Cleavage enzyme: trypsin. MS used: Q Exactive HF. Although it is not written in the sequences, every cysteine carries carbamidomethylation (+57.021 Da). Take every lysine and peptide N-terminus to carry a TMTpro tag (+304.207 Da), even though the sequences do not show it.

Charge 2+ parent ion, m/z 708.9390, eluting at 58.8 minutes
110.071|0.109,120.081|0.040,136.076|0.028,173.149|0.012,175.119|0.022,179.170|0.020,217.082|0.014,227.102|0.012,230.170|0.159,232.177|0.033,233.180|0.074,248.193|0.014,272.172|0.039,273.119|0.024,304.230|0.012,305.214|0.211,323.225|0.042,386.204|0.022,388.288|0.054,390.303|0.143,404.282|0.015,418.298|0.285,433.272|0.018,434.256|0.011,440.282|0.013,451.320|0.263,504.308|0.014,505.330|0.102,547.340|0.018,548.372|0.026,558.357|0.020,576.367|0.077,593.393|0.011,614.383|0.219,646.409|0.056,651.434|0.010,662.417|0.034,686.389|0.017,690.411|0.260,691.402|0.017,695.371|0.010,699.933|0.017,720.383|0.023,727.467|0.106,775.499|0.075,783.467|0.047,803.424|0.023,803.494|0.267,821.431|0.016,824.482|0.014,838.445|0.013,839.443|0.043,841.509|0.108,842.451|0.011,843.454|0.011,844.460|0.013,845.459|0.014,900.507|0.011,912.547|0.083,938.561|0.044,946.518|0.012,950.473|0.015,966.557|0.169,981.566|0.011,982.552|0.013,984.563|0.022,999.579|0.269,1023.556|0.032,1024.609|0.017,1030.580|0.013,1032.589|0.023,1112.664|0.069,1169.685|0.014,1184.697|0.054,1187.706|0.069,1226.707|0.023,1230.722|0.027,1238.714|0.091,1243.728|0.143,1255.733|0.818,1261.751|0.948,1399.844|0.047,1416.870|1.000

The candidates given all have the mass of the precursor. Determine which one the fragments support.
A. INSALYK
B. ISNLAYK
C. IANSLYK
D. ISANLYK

Answer: D
Matched b and y ions stand at 8 for A, 8 for B, 8 for C and 12 for D.

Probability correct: 99%
Fragment assignments: imm. Y = 136.076 | internal SAN = 273.119 | intact tag = 305.214 | internal SANL = 386.204 | a1 = 390.303 | b1 = 418.298 | y1 = 451.320 | b2 = 505.330 | a3 = 548.372 | b3-H2O = 558.357 | b3 = 576.367 | y2 = 614.383 | a4 = 662.417 | b4 = 690.411 | parent-H2O 2+ = 699.933 | y3 = 727.467 | a5 = 775.499 | b5 = 803.494 | y4-NH3 = 824.482 | y4 = 841.509 | y5 = 912.547 | a6 = 938.561 | b6 = 966.557 | y6-H2O = 981.566 | y6-NH3 = 982.552 | y6 = 999.579 | parent = 1416.870